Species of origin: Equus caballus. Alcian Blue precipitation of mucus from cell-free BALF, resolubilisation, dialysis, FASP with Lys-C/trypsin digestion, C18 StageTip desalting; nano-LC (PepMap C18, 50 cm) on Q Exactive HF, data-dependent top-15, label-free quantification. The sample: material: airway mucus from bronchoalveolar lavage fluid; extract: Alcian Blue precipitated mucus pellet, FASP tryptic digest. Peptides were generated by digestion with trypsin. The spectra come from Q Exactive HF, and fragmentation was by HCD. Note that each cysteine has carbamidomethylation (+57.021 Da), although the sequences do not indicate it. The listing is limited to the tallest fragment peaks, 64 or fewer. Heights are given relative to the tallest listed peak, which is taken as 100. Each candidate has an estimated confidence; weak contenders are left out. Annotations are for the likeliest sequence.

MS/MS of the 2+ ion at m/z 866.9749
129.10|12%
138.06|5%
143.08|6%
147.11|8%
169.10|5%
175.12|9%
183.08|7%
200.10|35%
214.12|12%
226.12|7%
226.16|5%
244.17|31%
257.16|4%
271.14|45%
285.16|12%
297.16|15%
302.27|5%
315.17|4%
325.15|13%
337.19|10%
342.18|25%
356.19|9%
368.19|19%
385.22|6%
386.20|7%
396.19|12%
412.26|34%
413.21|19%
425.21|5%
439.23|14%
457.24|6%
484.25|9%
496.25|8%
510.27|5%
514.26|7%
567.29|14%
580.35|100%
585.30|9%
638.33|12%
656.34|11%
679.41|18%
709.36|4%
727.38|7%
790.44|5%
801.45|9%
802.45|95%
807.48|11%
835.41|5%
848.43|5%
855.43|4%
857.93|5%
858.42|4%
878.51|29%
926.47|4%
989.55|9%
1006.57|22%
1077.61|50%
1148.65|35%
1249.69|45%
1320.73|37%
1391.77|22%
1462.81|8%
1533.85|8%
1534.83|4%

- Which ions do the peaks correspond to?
  147.11 (y1), 244.17 (y2), 412.26 (y4), 580.35 (y6), 679.41 (y7), 807.48 (y8), 878.51 (y9), 1006.57 (y10), 1077.61 (y11), 1148.65 (y12), 1249.69 (y13), 1320.73 (y14), 1391.77 (y15), 1462.81 (y16), 1533.85 (y17), 200.10 (b2), 271.14 (b3), 342.18 (b4), 413.21 (b5), 484.25 (b6), 585.30 (b7), 656.34 (b8), 727.38 (b9), 855.43 (b10), 926.47 (b11), 129.10 (y1-H2O), 226.16 (y2-H2O), 790.44 (y8-NH3), 989.55 (y10-NH3), 183.08 (b2-NH3), 325.15 (b4-NH3), 396.19 (b5-NH3), 567.29 (b7-H2O), 638.33 (b8-H2O), 709.36 (b9-H2O), 385.22 (a5), 143.08 (int AA), 169.10 (int PA), 214.12 (int AAA), 285.16 (int AAAA), 315.17 (int AAAT), 337.19 (int PAPA)

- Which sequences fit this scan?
  AQAAAATAAQAQVPAPAPK (confidence 0.99)

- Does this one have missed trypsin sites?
  It has none.

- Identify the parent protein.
  Ribosomal protein L29 (RPL29, A0A9L0SIR1), residues 145 to 163.